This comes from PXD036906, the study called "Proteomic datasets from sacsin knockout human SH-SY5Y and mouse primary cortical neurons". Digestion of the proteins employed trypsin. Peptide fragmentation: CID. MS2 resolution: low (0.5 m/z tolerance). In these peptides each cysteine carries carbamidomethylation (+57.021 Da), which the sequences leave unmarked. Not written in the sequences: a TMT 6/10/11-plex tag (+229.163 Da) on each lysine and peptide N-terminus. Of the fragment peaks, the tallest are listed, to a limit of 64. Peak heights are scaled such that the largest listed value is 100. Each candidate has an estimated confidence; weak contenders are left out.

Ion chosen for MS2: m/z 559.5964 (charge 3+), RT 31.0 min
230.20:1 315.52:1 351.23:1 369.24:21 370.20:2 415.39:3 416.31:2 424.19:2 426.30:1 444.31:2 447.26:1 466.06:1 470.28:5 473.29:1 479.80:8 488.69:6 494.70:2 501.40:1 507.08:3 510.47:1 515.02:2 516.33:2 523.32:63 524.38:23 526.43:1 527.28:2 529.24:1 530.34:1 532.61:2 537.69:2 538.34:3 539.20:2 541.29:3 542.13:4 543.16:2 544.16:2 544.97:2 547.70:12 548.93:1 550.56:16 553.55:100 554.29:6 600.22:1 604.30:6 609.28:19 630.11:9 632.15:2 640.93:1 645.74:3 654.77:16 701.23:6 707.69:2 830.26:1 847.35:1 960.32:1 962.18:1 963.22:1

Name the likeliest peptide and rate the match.
  EDSAGGTEACTPPR: 99%

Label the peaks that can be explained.
| m/z | ion |
|---|---|
| 369.24 | y_3 |
| 370.20 | y_3 isotope |
| 424.19 | b_7 2+ |
| 470.28 | y_4 |
| 479.80 | b_8-H2O 2+ |
| 488.69 | b_8 2+ |
| 523.32 | y_10 2+ |
| 553.55 | precursor-H2O 3+ |
| 630.11 | y_5 |
| 645.74 | b_11-H2O 2+ |
| 654.77 | b_11 2+ |
| 701.23 | y_6 |

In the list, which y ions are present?
y3, y4, y5, y6 and y10.